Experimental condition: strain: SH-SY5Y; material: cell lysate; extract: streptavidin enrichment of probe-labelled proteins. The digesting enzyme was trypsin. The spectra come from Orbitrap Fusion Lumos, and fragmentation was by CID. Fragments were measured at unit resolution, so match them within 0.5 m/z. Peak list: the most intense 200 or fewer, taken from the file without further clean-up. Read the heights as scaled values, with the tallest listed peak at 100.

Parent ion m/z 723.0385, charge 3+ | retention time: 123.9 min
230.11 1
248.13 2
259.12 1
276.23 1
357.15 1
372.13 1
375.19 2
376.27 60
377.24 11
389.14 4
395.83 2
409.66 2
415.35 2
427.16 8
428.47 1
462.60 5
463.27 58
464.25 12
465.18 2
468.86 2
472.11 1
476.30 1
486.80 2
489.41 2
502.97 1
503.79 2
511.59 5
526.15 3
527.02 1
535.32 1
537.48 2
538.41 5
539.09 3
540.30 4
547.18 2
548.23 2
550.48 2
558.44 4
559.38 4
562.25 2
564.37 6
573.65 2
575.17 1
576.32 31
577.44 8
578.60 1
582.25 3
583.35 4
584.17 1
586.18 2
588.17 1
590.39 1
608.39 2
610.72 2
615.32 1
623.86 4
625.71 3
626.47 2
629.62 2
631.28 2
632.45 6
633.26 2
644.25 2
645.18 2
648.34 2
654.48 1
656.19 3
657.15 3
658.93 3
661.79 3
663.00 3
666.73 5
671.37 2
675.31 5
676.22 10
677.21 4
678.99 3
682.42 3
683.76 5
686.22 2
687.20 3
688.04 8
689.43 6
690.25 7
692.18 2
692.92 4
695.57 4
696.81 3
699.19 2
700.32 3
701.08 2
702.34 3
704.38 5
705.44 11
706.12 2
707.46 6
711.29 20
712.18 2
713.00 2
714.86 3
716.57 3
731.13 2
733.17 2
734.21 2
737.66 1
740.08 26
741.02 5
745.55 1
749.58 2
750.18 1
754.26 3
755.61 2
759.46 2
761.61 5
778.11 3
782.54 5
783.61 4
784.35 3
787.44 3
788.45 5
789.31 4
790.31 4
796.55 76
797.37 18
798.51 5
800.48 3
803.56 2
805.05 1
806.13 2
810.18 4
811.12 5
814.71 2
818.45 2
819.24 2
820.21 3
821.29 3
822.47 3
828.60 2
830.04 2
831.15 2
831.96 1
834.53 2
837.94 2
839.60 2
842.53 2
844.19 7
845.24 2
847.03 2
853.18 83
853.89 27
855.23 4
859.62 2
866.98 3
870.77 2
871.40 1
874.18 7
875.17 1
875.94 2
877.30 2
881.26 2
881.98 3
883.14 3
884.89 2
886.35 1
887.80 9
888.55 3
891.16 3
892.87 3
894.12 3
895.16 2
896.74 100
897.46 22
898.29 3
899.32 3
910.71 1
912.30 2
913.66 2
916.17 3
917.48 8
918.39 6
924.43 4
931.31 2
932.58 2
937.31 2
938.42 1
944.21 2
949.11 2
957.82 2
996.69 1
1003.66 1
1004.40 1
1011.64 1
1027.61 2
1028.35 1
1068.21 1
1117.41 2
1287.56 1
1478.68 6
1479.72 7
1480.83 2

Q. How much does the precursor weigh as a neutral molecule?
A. By the relation M = (m/z − 1.00728) × 3, M is 2166.094 Da.

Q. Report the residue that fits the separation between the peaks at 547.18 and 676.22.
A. gap=129.04; residue=glutamate (E); residue mass=129.04

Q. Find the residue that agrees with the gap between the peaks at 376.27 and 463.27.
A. Observed 87.00, residue mass 87.03, matched to serine (S).

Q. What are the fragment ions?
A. 376.27 = y1 | 463.27 = y2 | 576.32 = y3 | 689.43 = y4 | 818.45 = y5 | 582.25 = y8^2 | 389.14 = b3 | 547.18 = b5 | 676.22 = b6 | 917.48 = b8 | 1478.68 = b13 | 740.08 = b13^2 | 796.55 = b14^2 | 853.18 = b15^2 | 896.74 = b16^2 | 800.48 = y5-H2O | 887.80 = b16-H2O^2 or b16-NH3^2 | 377.24 = y1 isotope | 464.25 = y2 isotope | 577.44 = y3 isotope | 677.21 = b6 isotope | 918.39 = b8 isotope

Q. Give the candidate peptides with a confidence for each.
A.
1) M[Oxidation]QLSAELQSDTEEILSK[TMT6plex] (confidence 99%)